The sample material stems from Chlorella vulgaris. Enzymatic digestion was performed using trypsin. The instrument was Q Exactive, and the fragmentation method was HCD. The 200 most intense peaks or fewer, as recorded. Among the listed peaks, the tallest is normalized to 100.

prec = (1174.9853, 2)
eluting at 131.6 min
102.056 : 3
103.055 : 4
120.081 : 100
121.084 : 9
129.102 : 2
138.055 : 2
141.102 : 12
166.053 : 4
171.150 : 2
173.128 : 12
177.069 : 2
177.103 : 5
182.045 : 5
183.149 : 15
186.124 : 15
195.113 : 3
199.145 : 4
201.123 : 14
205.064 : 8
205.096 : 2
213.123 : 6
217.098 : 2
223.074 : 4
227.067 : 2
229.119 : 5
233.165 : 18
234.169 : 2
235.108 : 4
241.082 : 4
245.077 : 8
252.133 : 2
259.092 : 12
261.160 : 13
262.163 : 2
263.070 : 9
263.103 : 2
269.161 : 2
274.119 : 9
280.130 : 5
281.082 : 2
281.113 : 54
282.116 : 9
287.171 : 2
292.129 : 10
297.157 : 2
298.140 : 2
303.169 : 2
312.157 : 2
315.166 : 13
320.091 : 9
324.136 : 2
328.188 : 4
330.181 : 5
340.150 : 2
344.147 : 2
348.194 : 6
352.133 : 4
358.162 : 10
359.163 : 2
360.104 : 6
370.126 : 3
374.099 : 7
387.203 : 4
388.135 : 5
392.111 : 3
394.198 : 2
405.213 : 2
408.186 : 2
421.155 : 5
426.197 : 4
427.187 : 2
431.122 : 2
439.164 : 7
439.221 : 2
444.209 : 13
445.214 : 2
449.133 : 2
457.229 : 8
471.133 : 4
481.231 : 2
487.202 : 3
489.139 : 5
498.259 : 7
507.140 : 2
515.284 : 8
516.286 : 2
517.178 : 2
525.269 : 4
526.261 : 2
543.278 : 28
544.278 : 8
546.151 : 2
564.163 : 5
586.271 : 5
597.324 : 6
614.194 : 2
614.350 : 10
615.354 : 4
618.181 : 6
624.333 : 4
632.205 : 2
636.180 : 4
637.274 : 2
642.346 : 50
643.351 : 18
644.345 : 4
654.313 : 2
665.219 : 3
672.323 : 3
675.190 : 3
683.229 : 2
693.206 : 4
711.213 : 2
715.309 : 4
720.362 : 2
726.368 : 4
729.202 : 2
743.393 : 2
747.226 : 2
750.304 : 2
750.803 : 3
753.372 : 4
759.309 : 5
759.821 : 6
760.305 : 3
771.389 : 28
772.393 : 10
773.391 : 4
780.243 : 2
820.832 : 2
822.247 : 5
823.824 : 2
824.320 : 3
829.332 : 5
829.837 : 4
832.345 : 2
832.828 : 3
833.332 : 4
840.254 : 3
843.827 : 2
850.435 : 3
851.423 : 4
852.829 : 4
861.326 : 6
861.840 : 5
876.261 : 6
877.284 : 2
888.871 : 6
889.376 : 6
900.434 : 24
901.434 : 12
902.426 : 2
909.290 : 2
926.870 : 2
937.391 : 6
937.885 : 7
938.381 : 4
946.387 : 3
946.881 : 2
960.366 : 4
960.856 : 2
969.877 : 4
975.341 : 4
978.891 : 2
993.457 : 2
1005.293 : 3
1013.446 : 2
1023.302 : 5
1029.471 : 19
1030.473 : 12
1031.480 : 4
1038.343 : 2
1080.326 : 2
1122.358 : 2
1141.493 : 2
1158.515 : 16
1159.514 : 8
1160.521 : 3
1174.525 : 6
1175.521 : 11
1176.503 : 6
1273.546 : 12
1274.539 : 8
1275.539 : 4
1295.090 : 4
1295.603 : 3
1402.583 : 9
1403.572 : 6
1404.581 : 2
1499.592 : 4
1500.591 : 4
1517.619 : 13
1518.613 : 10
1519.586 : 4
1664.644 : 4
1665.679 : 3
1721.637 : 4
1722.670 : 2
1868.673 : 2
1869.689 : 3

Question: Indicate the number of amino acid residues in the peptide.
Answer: Peptide length = 19 residues.

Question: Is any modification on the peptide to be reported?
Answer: Yes: carbamidomethylation on the N-terminus and oxidation on M13.

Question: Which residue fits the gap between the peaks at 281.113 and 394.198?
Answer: The distance between the peaks is 113.085, which fits the residue mass of leucine or isoleucine (L/I), 113.084.

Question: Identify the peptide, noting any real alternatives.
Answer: [Carbamidomethyl]-KEEVVEEEEDEDM[Oxidation]GFSLFD - 0.90

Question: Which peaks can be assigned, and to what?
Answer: imm(E) 102.056; imm(F) 120.081; imm(F) 13C 121.084; internal VV-CO 171.150; internal SL-CO 173.128; internal M[Oxidation]G-CO 177.069; internal GF-CO 177.103; b_1 186.124; internal VV 199.145; internal SL 201.123; internal M[Oxidation]G 205.064; internal GF 205.096; internal FS-H2O 217.098; internal ED-H2O 227.067; internal EV 229.119; internal LF-CO 233.165; internal LF-CO 13C 234.169; internal FS 235.108; internal EE-H2O 241.082; internal ED 245.077; internal EE 259.092; internal LF 261.160; internal LF 13C 262.163; internal DM[Oxidation] 263.070; y_2-H2O 263.103; internal GFS-H2O 274.119; y_2 281.113; y_2 13C 282.116; a_2 287.171; internal GFS 292.129; b_2-H2O 297.157; b_2-NH3 298.140; b_2 315.166; internal DM[Oxidation]G 320.091; internal EVV 328.188; internal FSL-H2O 330.181; internal EEV-H2O 340.150; internal FSL 348.194; internal M[Oxidation]GF 352.133; internal EEV 358.162; internal EEV 13C 359.163; internal DED 360.104; internal EEE-H2O 370.126; internal EDM[Oxidation]-H2O 374.099; internal EEE 388.135; internal EDM[Oxidation] 392.111; y_3 394.198; internal GFSL 405.213; b_3-H2O 426.197; b_3-NH3 427.187; internal M[Oxidation]GFS 439.164; b_3 444.209; b_3 13C 445.214; internal EDM[Oxidation]G 449.133; internal EEVV 457.229; y_4 481.231; internal VEEE 487.202; internal DEDM[Oxidation] 507.140; a_4 515.284; a_4 13C 516.286; internal EEEE 517.178; b_4-H2O 525.269; b_4 543.278; b_4 13C 544.278; a_5 614.350; a_5 13C 615.354; b_5-H2O 624.333; b_10++ 637.274; b_5 642.346; b_5 13C 643.351; a_6 743.393; b_12-H2O++ 750.304; b_12-NH3++ 750.803; b_6-H2O 753.372; b_12++ 759.309; b_6 771.389; b_6 13C 772.393; b_6 13C2 773.391; b_13-H2O++ 823.824; b_13-NH3++ 824.320; b_13++ 832.828; b_13++ 13C 833.332; b_14-NH3++ 852.829; b_7 900.434; b_7 13C 901.434; b_16-NH3++ 969.877; b_8 1029.471; b_8 13C 1030.473; b_8 13C2 1031.480; b_9-NH3 1141.493; b_9 1158.515; b_9 13C 1159.514; b_9 13C2 1160.521; b_10 1273.546; b_10 13C 1274.539; b_10 13C2 1275.539; b_11 1402.583; b_12-H2O 1499.592; b_12-H2O 13C 1500.591; b_12 1517.619; b_12 13C 1518.613; b_13 1664.644

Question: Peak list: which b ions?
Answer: b1, b2, b3, b4, b5, b6, b7, b8, b9, b10, b11, b12 and b13.

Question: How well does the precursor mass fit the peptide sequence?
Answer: Calculation gives m/z 1174.9836, hence an error of +1.5 ppm.

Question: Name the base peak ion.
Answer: The annotation at m/z 120.081 is imm(F), which stands for the immonium ion of phenylalanine.